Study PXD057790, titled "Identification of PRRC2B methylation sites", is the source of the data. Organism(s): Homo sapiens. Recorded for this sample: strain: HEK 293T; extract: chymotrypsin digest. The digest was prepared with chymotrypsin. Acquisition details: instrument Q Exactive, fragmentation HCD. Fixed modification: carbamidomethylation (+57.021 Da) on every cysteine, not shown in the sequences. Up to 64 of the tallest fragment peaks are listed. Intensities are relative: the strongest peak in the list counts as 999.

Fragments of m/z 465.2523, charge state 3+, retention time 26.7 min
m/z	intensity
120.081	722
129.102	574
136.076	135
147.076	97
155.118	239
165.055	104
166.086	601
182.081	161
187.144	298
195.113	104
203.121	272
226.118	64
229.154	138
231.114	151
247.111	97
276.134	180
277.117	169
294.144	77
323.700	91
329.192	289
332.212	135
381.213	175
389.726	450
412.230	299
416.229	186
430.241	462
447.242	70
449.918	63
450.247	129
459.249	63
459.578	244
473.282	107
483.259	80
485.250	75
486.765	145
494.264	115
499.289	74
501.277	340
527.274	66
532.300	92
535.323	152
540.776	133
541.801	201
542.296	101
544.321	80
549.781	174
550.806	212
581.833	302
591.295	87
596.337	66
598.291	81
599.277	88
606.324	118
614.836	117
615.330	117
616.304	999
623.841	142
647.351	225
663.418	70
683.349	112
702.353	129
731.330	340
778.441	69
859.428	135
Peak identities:
- y1, 166.086
- y2, 294.144
- y4, 535.323
- y5, 663.418
- y5 2+, 332.212
- y6, 778.441
- y6 2+, 389.726
- y7 2+, 447.242
- b3, 329.192
- b4, 430.241
- b5, 501.277
- b6, 616.304
- b7, 731.330
- b8, 859.428
- b9 2+, 494.264
- b10 2+, 550.806
- b11 2+, 614.836
- y2-H2O, 276.134
- y2-NH3, 277.117
- y5-NH3 2+, 323.700
- y6-NH3 2+, 381.213
- b4-H2O, 412.230
- b6-H2O, 598.291
- b6-NH3, 599.277
- b10-H2O 2+, 541.801
- b10-NH3 2+, 542.296
- b11-NH3 2+, 606.324
- a5, 473.282
- prec-H2O 3+, 459.249
- prec-NH3 3+, 459.578
- immonium F, 120.081
ID: RTATADDKKLQF [99%]
Mods: none
Precursor error: -0.8 ppm
Bonds covered: 9 of 11
Organism: Homo sapiens
Observed mass: 1392.735 Da
Cleavage: one end was not made by the enzyme
Residues whose order the peaks leave open: R1-A3